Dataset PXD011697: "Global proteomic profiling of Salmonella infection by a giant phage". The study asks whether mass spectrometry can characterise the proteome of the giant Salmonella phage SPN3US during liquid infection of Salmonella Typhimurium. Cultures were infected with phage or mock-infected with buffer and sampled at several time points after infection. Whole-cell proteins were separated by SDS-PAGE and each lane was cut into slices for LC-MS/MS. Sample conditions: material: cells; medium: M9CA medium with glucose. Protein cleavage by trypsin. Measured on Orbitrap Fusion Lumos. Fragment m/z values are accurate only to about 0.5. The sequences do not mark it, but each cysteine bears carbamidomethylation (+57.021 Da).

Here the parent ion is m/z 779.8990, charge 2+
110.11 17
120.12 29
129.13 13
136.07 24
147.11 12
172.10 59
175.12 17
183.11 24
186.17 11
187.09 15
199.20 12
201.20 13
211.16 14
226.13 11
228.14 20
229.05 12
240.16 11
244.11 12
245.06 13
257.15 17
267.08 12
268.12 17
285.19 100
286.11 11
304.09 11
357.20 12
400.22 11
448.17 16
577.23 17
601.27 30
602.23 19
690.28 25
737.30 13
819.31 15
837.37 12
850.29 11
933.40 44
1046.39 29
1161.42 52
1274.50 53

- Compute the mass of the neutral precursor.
  That works out to 1557.783 Da: (m/z − 1.00728) × 2.

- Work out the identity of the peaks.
  175.12 -> y1; 448.17 -> y4; 577.23 -> y5; 690.28 -> y6; 819.31 -> y7; 933.40 -> y8; 1046.39 -> y9; 1161.42 -> y10; 1274.50 -> y11; 172.10 -> b2; 285.19 -> b3; 267.08 -> b3-H2O; 268.12 -> b3-NH3; 257.15 -> a3

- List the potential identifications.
  NGIIDLNELEAAMR
Chance of being right: 0.99
Close rivals: none

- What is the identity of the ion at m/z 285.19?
  Ion b3 is the peak at m/z 285.19: the first 3 residues (NGI), charge 1+.

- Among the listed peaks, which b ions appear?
  b2 and b3.